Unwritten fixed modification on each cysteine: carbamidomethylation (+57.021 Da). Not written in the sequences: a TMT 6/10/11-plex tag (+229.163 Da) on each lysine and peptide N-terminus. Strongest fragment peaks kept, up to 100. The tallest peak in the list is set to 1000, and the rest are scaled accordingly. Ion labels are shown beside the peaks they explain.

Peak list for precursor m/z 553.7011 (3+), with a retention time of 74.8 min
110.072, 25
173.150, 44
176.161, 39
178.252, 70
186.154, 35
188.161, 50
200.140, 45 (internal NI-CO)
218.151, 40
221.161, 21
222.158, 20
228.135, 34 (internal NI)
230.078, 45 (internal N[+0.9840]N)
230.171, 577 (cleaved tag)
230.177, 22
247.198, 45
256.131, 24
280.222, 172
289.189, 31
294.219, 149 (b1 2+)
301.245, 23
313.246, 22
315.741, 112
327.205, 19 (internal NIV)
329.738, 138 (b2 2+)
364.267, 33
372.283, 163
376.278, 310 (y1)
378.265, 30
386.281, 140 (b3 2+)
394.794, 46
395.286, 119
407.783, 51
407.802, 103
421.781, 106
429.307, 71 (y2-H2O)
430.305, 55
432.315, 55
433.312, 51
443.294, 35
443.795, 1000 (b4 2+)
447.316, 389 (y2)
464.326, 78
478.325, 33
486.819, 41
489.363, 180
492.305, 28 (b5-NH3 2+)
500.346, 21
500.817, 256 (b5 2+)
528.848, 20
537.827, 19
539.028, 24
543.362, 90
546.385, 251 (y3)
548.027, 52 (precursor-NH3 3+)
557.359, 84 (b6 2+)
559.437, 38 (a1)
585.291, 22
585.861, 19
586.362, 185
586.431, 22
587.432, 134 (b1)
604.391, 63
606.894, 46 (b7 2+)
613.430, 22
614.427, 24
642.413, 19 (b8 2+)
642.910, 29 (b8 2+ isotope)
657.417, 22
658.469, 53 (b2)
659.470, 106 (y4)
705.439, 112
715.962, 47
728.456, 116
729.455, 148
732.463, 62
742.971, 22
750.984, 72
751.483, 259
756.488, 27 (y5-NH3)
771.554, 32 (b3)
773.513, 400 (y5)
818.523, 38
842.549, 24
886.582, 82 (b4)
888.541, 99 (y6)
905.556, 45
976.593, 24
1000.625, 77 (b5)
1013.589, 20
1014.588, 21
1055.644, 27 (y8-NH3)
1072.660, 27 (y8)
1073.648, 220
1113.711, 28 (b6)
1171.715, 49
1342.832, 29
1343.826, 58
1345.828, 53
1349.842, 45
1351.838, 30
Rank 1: KALN[+0.9840]NIVAK (firm)
Modifications: deamidation on N4
Formula: C67[13C]12H138N15[15N]3O19
Monoisotopic mass: 1658.0699 Da
Precursor mass error: +6.9 ppm
Intensity explained: 54%
Bond coverage: 8 of 8
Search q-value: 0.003
Measured neutral mass: 1658.081 Da
Residues the ladder does not order: none

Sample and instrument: Sample source (organism): Desulfitobacterium hafniense DCB-2. Desulfitobacterium hafniense strain DCB-2 was grown in six conditions (pyruvate fermentation and five respiratory combinations of electron donors: pyruvate, lactate, H2; and acceptors: fumarate, the organohalide 3-chloro-4-hydroxyphenylacetate) to identify proteins linked to each energy metabolism. Triplicate cultures (18 samples) were split over two TMT10plex sets with a pooled bridge channel, each set fractionated into 12 OFF-Gel fractions. Sample details: strain: DCB-2; material: cells; extract: OFF-Gel peptide fraction; fraction: 11. Enzymatic digestion was performed using trypsin. The peptide ions were fragmented by HCD; the mass spectrometer was Orbitrap Fusion Lumos.